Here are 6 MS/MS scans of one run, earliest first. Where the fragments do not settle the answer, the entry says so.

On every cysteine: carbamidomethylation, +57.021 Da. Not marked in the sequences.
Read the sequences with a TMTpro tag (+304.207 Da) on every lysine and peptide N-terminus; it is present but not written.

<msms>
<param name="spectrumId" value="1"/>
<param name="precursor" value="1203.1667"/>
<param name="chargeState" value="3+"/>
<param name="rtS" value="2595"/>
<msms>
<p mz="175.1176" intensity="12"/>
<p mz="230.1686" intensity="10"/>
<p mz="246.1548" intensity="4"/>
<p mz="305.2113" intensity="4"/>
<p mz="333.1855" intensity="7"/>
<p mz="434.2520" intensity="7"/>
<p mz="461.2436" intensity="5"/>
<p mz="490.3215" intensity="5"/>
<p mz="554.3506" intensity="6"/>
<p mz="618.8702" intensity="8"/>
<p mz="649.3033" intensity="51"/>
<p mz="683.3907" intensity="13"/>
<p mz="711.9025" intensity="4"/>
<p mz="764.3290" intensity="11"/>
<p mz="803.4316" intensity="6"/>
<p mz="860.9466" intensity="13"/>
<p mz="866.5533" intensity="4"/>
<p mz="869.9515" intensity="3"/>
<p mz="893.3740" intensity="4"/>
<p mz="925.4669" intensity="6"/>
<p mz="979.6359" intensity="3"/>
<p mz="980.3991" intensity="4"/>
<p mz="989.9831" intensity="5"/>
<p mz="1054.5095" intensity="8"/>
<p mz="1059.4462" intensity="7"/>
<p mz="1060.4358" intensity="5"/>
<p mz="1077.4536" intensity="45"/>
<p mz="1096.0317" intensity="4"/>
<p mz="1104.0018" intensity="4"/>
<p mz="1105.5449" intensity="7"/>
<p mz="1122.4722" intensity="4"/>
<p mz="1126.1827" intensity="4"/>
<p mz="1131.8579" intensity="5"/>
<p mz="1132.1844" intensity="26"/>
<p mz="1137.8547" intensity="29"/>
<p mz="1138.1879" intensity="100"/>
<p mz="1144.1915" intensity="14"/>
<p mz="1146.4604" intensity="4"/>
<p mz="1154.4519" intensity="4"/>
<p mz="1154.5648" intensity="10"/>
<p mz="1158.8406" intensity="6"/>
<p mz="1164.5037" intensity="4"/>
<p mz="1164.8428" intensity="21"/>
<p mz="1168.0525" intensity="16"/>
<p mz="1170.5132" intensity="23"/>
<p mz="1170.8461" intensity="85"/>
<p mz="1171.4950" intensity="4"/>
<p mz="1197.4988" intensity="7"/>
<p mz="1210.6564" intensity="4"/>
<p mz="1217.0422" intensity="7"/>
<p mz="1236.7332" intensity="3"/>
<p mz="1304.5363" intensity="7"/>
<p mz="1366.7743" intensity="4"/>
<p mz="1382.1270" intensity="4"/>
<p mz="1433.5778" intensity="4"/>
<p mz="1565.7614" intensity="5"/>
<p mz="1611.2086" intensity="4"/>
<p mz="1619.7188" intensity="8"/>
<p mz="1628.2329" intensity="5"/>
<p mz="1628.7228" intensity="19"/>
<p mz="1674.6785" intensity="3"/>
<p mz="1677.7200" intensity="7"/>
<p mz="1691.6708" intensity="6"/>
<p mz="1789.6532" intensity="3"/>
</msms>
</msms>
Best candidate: EKLQEEGGGS[Phospho]DEEETGS[Phospho]PSEDGMQSAR (0.90); else EKLQEEGGGS[Phospho]DEEET[Phospho]GSPSEDGMQSAR (0.10)
Same sequence; the site is what is uncertain.
Mods: phosphorylation on S10 and phosphorylation on S17 | Elemental formula: C126[13C]14H227N35[15N]4O65P2S | Bond coverage: 17 of 26 | Protein match: Periodic tryptophan protein 1 homolog (PWP1, Q13610) | Residues the ladder does not order: G8-D11, E12-S17, G22-M23
Assigned peaks, taking the likeliest candidate:
175.1176  y1+
246.1548  y2+
305.2113  cleaved tag
333.1855  y3+
434.2520  b1+
461.2436  y4+
490.3215  b3++
554.3506  b4++
618.8702  b5++
649.3033  y6+
683.3907  b6++
711.9025  b7++
764.3290  y7+
803.4316  b10-H3PO4++
860.9466  b11-H3PO4++
866.5533  b2+
893.3740  y8+
925.4669  b12-H3PO4++
979.6359  b3+
980.3991  y9+
989.9831  b13-H3PO4++
1054.5095  b14-H3PO4++
1059.4462  y10-H2O+
1060.4358  y10-NH3+
1077.4536  y10+
1170.5132  parent-H3PO4+++
1170.8461  parent-H3PO4+++ 13C
1197.4988  parent-NH3+++
1217.0422  b17-H3PO4++
1236.7332  b5+
1304.5363  y13-H3PO4+
1433.5778  y14-H3PO4+
1691.6708  y16-H3PO4+
1789.6532  y16+

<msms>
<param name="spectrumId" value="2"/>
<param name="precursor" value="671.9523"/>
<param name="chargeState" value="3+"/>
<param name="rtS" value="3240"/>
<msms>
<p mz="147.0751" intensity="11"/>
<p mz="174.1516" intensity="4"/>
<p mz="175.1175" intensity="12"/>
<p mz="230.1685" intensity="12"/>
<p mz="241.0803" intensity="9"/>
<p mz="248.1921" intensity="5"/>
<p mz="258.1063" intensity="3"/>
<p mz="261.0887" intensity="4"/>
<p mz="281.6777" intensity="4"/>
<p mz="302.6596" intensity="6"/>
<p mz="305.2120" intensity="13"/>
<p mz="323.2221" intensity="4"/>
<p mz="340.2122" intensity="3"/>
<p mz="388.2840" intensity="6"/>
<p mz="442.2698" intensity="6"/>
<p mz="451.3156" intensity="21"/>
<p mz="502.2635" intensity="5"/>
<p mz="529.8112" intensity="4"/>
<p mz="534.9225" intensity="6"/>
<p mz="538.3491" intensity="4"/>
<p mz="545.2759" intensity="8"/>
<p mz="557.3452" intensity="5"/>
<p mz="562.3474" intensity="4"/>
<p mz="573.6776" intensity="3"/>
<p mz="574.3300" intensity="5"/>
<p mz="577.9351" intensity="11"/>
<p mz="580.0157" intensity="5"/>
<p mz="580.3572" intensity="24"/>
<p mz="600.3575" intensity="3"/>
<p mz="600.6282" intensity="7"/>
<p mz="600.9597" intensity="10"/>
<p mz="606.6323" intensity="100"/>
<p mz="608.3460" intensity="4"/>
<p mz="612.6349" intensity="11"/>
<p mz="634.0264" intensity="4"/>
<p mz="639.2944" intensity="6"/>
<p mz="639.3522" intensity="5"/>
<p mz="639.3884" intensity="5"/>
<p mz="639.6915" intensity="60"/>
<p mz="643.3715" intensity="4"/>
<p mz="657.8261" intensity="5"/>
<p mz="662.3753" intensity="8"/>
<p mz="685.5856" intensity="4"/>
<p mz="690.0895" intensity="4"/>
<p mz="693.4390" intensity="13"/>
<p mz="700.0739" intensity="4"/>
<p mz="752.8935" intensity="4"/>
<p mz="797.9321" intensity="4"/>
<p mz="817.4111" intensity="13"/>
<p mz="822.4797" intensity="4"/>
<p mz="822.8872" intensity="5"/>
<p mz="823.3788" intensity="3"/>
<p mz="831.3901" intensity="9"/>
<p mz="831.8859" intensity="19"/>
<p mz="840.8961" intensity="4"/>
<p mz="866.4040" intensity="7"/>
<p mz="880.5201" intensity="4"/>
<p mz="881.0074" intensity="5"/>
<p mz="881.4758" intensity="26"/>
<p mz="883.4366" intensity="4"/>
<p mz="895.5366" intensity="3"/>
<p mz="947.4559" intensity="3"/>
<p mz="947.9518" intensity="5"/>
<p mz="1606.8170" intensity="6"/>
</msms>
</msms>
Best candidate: HLS[Phospho]MQS[Phospho]FDESGRR (0.25); else HIS[Phospho]MQS[Phospho]FDESGRR (0.25)
The sequence fits with Ile and with Leu.
Assigned peaks, taking the likeliest candidate:
175.1175  y1+
302.6596  y5++
305.2120  cleaved tag
442.2698  b1+
639.2944  parent-H3PO4+++
866.4040  y7+

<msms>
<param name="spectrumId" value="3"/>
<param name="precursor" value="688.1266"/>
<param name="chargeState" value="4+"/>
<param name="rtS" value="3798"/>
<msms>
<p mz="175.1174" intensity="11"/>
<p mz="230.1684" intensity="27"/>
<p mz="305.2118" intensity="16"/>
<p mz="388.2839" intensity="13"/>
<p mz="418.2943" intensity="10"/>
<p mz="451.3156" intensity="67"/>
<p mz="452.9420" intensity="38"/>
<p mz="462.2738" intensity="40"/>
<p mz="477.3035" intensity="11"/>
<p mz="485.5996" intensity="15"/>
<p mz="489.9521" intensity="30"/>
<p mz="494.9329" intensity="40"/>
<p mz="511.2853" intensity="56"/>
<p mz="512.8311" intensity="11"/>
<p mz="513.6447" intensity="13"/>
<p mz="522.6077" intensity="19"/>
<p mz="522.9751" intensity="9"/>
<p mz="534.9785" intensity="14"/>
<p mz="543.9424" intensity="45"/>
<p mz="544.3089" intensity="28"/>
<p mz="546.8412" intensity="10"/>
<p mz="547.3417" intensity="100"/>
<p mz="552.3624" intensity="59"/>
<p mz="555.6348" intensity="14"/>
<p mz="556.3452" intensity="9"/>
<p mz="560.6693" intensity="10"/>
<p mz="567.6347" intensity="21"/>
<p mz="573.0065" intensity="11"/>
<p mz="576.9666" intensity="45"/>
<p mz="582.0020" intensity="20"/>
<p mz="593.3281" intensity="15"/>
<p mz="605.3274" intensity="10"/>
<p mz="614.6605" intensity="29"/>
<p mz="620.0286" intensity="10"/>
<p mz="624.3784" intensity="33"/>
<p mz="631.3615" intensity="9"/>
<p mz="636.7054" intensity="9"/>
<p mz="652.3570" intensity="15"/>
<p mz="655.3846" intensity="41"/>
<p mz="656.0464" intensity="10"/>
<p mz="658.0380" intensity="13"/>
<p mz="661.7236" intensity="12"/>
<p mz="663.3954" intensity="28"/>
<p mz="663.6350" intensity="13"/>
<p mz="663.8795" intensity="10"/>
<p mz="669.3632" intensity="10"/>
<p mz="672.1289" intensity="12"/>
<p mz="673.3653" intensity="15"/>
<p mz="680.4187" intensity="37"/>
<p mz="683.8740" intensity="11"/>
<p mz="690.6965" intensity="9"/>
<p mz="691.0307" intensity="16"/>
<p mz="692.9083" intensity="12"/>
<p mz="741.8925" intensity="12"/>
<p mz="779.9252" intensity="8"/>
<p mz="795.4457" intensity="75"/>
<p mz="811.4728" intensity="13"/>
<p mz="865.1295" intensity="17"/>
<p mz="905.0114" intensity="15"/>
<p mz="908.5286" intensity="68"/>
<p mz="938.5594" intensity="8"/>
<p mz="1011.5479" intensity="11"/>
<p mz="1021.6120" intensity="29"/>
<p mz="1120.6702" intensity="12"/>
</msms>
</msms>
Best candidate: ISSKS[Phospho]PGHM[Oxidation]VILDQTK (0.95)
Mods: phosphorylation on S5 and oxidation on M9 | Elemental formula: C99[13C]21H205N24[15N]6O37PS | Bond coverage: 12 of 15 | Residues the ladder does not order: S2-K4, P6-G7
Assigned peaks:
305.2118  cleaved tag
418.2943  b1+
451.3156  y1+
494.9329  b8+++
512.8311  b4++
543.9424  b9+++
547.3417  b5-H3PO4++
552.3624  y2+
576.9666  b10+++
614.6605  b11+++
624.3784  b7-H3PO4++
652.3570  b12+++
663.3954  y3-NH3+
663.6350  parent-H3PO4++++
672.1289  parent-CH4SO++++
673.3653  b7++
680.4187  y3+
683.8740  parent-NH3++++
690.6965  b13+++
691.0307  b13+++ 13C
692.9083  b8-H3PO4++
741.8925  b8++
779.9252  y11++
795.4457  y4+
908.5286  y5+
1021.6120  y6+
1120.6702  y7+

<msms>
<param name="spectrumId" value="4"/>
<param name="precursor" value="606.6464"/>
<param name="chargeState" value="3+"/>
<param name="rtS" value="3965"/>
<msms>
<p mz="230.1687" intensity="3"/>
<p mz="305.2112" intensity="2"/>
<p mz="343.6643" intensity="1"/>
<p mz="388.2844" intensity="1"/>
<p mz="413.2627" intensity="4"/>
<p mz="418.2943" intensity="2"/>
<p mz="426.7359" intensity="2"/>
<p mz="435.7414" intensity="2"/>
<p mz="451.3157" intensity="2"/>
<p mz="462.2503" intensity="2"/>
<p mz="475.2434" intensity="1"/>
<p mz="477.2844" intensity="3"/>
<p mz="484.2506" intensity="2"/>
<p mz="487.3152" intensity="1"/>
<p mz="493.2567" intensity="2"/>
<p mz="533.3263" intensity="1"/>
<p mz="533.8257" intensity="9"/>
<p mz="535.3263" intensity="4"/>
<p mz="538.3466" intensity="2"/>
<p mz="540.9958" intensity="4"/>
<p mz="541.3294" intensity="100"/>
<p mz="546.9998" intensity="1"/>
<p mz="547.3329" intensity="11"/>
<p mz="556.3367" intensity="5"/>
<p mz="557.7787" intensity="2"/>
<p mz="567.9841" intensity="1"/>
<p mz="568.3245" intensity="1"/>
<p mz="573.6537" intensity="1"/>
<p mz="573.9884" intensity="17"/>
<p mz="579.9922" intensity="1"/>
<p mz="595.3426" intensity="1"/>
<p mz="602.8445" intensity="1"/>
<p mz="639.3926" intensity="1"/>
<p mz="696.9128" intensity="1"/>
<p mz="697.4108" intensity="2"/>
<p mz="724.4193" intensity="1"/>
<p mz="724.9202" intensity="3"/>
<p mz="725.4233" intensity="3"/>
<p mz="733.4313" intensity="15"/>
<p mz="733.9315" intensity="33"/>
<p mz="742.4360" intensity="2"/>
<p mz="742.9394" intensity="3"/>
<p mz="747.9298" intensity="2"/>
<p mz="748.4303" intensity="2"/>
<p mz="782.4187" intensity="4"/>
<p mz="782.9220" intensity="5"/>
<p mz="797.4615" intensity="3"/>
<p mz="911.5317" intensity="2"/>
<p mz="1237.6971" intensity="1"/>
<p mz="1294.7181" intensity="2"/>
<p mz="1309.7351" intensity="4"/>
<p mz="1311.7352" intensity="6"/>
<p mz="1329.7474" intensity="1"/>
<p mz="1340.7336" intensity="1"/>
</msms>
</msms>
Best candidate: LS[Phospho]S[Phospho]LRASTSK (0.90)
Mods: phosphorylation on S2 and phosphorylation on S3 | Elemental formula: C59[13C]14H132N16[15N]4O28P2 | Bond coverage: 7 of 9 | Residues the ladder does not order: A6-S7
Assigned peaks:
305.2112  cleaved tag
418.2943  b1+
451.3157  y1+
462.2503  b5-H3PO4++
477.2844  y6++
487.3152  b2-H3PO4+
533.8257  y7++
538.3466  y2+
573.9884  parent-H3PO4+++
639.3926  y3+
797.4615  y5+

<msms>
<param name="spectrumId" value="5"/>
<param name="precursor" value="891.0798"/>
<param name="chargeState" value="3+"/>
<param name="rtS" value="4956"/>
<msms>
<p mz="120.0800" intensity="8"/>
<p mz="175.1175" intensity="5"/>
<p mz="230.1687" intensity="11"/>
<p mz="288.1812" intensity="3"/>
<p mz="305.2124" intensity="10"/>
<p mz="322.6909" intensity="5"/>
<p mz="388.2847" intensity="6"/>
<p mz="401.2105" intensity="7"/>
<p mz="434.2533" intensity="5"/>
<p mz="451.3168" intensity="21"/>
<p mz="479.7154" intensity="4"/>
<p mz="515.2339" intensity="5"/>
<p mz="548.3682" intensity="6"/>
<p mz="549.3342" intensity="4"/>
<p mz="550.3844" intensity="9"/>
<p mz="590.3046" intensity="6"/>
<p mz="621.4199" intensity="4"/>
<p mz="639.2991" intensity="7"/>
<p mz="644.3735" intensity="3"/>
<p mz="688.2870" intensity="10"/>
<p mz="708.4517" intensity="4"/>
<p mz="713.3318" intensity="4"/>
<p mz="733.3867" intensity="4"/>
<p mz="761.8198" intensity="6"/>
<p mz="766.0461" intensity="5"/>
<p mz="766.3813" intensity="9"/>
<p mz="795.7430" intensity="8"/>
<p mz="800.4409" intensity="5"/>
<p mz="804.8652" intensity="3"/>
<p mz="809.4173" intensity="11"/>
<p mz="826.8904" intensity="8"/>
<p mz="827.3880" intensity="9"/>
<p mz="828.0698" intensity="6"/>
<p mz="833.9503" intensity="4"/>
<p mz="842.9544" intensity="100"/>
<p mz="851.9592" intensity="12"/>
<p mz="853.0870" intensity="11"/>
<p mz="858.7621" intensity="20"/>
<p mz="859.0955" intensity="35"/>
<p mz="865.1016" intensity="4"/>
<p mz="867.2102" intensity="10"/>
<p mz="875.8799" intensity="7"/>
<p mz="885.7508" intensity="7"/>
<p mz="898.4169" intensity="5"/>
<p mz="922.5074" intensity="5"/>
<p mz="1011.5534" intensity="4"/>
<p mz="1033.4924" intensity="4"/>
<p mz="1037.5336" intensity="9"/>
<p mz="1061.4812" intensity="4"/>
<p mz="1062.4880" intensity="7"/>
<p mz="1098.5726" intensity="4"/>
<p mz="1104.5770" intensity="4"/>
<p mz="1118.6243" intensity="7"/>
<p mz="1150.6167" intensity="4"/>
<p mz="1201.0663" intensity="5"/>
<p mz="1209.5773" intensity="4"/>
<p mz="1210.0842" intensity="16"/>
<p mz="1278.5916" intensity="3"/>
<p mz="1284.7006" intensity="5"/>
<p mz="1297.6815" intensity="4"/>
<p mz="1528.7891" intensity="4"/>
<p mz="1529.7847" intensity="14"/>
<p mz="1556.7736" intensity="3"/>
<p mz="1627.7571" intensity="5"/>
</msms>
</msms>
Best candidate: ESS[Phospho]PLYS[Phospho]PTFSDSTSAVK (0.70); else ES[Phospho]SPLYS[Phospho]PTFSDSTSAVK (0.20)
Same sequence; the site is what is uncertain.
Protein match: Microtubule-associated protein 1B (MAP1B, P46821)
Assigned peaks, taking the likeliest candidate:
120.0800  immonium F
305.2124  cleaved tag
434.2533  b1+
451.3168  y1+
550.3844  y2+
590.3046  b3-H3PO4+
621.4199  y3+
688.2870  b3+
708.4517  y4+
800.4409  b5-H3PO4+
898.4169  b5+
1011.5534  y7+
1061.4812  b6+

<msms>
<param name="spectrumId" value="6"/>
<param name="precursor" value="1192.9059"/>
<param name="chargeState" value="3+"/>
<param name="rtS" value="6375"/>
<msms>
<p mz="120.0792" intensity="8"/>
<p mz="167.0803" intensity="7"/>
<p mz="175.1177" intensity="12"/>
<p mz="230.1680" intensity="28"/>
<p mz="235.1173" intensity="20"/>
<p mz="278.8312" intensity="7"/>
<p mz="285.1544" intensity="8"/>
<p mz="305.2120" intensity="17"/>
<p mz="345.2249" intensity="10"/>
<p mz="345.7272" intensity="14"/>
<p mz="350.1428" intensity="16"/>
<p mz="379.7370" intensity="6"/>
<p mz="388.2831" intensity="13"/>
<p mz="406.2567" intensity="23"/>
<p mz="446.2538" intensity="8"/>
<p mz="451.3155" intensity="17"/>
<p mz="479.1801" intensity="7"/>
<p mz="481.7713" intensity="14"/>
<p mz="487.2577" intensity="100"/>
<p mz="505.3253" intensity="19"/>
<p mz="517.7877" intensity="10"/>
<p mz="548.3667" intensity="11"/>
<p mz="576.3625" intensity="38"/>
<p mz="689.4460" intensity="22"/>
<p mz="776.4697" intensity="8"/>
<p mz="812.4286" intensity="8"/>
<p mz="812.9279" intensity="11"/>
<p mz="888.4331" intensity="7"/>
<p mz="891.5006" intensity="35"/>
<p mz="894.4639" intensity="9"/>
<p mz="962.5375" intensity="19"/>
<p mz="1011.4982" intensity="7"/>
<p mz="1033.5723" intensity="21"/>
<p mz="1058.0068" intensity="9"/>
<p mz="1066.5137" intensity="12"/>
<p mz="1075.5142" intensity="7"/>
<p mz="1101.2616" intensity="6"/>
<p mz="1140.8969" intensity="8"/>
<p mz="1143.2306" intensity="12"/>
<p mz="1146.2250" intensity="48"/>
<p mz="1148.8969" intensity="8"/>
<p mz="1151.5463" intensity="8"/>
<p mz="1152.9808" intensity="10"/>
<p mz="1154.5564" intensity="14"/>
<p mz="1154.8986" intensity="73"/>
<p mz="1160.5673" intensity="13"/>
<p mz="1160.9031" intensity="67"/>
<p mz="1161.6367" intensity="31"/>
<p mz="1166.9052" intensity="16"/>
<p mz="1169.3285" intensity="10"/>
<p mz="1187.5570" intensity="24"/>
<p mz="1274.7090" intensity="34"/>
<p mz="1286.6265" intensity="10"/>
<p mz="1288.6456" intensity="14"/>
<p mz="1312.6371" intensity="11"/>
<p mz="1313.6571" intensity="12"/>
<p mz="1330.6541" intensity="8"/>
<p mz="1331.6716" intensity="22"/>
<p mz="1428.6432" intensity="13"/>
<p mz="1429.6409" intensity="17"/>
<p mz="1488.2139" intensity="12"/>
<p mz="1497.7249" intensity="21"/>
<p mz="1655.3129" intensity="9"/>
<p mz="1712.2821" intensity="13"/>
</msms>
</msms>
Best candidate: TVAISDAAQLPHDYCTTPGGTLFSTT[Phospho]PGGTR (0.35); else TVAISDAAQLPHDYCTTPGGTLFS[Phospho]TTPGGTR (0.30); else TVAISDAAQLPHDYCTTPGGT[Phospho]LFSTTPGGTR (0.15); else TVAISDAAQLPHDYCTTPGGTLFST[Phospho]TPGGTR (0.10)
Same sequence; the site is what is uncertain.
Protein match: Eukaryotic translation initiation factor 4E-binding protein 2 (EIF4EBP2, Q13542)
Assigned peaks, taking the likeliest candidate:
120.0792  immonium F
175.1177  y1+
305.2120  cleaved tag
350.1428  int(PHD)
406.2567  b1+
487.2577  y5+
505.3253  b2+
548.3667  a3+
576.3625  b3+
689.4460  b4+
776.4697  b5+
812.4286  b13++
812.9279  b13++ 13C
891.5006  b6+
962.5375  b7+
1033.5723  b8+
1066.5137  b17-NH3++
1161.6367  b9+
1274.7090  b10+
1330.6541  y14-H3PO4+
1428.6432  y14+
1429.6409  y14+ 13C

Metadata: Organisms in this study: Homo sapiens and Bos taurus. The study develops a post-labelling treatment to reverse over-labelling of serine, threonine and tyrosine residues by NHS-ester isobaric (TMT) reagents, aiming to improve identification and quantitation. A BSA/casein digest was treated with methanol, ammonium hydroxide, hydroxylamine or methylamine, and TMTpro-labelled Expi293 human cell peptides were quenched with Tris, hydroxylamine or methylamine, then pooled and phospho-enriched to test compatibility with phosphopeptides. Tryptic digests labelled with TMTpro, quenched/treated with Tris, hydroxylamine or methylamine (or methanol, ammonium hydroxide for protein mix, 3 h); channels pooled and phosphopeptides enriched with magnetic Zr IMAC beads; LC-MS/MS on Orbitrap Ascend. Sample conditions: strain: Expi293; material: cell line tryptic peptides; treatment: pooled quench conditions; extract: phosphopeptide enriched (Zr IMAC); pooled channels: Tris, hydroxylamine, methylamine quench. Proteolysis: trypsin. For these measurements the instrument was Orbitrap Ascend and fragmentation was done by HCD.